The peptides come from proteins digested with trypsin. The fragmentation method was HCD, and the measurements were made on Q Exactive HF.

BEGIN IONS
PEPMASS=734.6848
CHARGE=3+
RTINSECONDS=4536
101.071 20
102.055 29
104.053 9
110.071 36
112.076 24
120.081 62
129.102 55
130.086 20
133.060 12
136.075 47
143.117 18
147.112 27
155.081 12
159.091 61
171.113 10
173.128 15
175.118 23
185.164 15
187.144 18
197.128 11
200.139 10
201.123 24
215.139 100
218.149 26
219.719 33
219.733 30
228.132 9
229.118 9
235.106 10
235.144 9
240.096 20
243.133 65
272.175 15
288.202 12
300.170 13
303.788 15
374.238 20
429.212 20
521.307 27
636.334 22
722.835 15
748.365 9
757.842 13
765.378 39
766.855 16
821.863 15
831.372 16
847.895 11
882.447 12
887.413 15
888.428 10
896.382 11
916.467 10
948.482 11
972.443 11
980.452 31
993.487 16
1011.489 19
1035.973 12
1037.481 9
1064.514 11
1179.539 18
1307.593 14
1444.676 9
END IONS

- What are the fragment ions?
  147.112 y1; 218.149 y2; 374.238 y3; 521.307 y4; 636.334 y5; 765.378 y6; 993.487 y8; 1064.514 y9; 1179.539 y10; 1307.593 y11; 1444.676 y12; 722.835 y12^2+; 887.413 y15^2+; 980.452 y16^2+; 243.133 b2; 429.212 b3; 129.102 y1-H2O; 130.086 y1-NH3; 200.139 y2-H2O; 201.123 y2-NH3; 757.842 y13-NH3^2+; 821.863 y14-H2O^2+; 1035.973 y17-H2O^2+; 215.139 a2; 228.132 internal-K(+27.99)A; 229.118 internal-DI; 272.175 internal-WL-CO; 300.170 internal-WL; 101.071 Imm-Q; 102.055 Imm-E; 110.071 Imm-H; 120.081 Imm-F; 159.091 Imm-W

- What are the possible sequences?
  IEWLESHQDADIEDFK(+27.99)AK
Confidence: 0.90

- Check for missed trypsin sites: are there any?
  Zero missed sites.

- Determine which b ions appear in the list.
  b2 and b3.

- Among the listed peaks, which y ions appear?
  y1, y2, y3, y4, y5, y6, y8, y9, y10, y11, y12, y15 and y16.

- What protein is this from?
  Endoplasmic reticulum chaperone BiP (HSPA5, P11021), residues 602 to 619.